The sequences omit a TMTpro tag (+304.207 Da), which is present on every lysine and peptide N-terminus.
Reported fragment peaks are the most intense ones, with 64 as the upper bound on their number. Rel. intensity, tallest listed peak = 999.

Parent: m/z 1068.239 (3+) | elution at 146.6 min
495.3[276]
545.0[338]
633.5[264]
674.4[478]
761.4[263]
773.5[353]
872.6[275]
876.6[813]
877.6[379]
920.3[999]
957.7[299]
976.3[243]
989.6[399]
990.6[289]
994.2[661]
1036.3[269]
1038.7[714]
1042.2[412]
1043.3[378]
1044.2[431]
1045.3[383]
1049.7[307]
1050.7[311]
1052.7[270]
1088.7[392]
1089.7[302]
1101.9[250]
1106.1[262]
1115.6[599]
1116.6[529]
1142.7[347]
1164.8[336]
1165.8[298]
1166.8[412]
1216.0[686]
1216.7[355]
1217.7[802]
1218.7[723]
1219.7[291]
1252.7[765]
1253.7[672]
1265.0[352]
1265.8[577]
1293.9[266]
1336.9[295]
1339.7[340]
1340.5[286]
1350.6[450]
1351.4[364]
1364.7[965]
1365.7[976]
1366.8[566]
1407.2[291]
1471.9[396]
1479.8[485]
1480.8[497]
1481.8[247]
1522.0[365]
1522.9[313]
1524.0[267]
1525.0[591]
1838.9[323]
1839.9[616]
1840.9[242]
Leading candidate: SQLQDLVEFPYVNLHNEVVGIIESR (very high)
Mods: only the fixed ones; Calculated mass: 3201.6995 Da; Share of listed intensity explained: 57%; Bonds covered: 18 of 24; Taxon: Homo sapiens; Observed mass: 3201.695 Da; Order not shown by the fragments: S1-L3, P10-V12, E23-R25
Fragment assignments: y6 = 674.4; y7 = 773.5; y8 = 872.6; y10 = 1115.6; y11 = 1252.7; y12 = 1365.7; y13 = 1479.8; y16 = 1838.9; y16++ = 920.3; b3 = 633.5; b4 = 761.4; b5 = 876.6; b6 = 989.6; b6++ = 495.3; b7 = 1088.7; b8 = 1217.7; b9 = 1364.7; b14++ = 976.3; b16++ = 1101.9; b18++ = 1216.0; b20++ = 1293.9; b21++ = 1350.6; b22++ = 1407.2; a9 = 1336.9; b5 13C = 877.6; b6 13C = 990.6; b7 13C = 1089.7; y10 13C = 1116.6; b8 13C = 1218.7; y11 13C = 1253.7; y12 13C = 1366.8; y13 13C = 1480.8

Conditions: In terms of species, the sample is from Homo sapiens. Sample details: strain: HEK293T; material: cultured cells; extract: AHA-labelled newly synthesized proteins, streptavidin enrichment. Proteolysis was carried out with trypsin. Note that the data were acquired on Orbitrap Fusion Lumos with CID fragmentation. MS2 resolution: low (0.5 m/z tolerance).